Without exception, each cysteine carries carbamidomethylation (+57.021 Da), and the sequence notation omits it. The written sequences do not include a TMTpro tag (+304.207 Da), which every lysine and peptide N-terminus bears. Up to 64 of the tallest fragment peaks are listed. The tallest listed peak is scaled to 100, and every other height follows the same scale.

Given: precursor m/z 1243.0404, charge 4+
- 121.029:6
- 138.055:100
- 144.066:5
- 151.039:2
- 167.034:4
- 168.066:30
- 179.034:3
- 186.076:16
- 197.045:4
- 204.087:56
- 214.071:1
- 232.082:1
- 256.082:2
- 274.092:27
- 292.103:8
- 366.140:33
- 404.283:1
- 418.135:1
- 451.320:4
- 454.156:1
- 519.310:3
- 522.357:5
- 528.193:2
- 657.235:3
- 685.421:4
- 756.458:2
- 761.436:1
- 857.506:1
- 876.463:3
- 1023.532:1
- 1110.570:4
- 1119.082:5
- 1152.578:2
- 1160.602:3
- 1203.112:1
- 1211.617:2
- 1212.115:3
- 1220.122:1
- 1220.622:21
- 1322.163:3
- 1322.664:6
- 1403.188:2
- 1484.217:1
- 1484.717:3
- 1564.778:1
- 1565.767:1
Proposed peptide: VDLEDFEN[Glycan:HexNAc5Hex7NeuAc2]NTAYAK, 90%
PTMs: an N-glycan of composition HexNAc5Hex7NeuAc2 on N8
Molecular formula: C191[13C]14H324N26[15N]4O109
Precursor error: +4.9 ppm
Bond coverage: 11 of 13
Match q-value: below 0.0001
Stretches of unproven order: L3-E4
Labelled peaks:
- 121.029:6 = ?
- 138.055:100 = oxonium HexNAc fragment
- 144.066:5 = oxonium HexNAc fragment
- 151.039:2 = ?
- 167.034:4 = ?
- 168.066:30 = oxonium HexNAc-2H2O
- 179.034:3 = ?
- 186.076:16 = oxonium HexNAc-H2O
- 197.045:4 = ?
- 204.087:56 = oxonium HexNAc
- 214.071:1 = ?
- 232.082:1 = ?
- 256.082:2 = ?
- 274.092:27 = oxonium NeuAc-H2O
- 292.103:8 = oxonium NeuAc
- 366.140:33 = oxonium HexHexNAc
- 404.283:1 = b1
- 418.135:1 = ?
- 451.320:4 = y1
- 454.156:1 = ?
- 519.310:3 = b2
- 522.357:5 = y2
- 528.193:2 = oxonium Hex2HexNAc
- 657.235:3 = oxonium HexHexNAcNeuAc
- 685.421:4 = y3
- 756.458:2 = y4
- 761.436:1 = b4
- 857.506:1 = y5
- 876.463:3 = b5
- 1023.532:1 = b6
- 1110.570:4 = ?
- 1119.082:5 = Y0++
- 1152.578:2 = b7
- 1160.602:3 = ?
- 1203.112:1 = ?
- 1211.617:2 = ?
- 1212.115:3 = ?
- 1220.122:1 = ?
- 1220.622:21 = Y1++
- 1322.163:3 = Y2++
- 1322.664:6 = Y2++ isotope
- 1403.188:2 = Y3++
- 1484.217:1 = Y4++
- 1484.717:3 = Y4++ isotope
- 1564.778:1 = ?
- 1565.767:1 = ?

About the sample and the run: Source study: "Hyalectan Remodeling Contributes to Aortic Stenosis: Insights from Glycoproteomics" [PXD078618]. Taxon: Homo sapiens. Sample details: material: aortic valve leaflet; extract: guanidine HCl extract, glycopeptide enriched (HILIC-Z); multiplexed groups: control valve, noncalcified and calcified regions of diseased valve, pooled reference. Enzyme: trypsin. Recorded with HCD fragmentation (instrument: Orbitrap Ascend).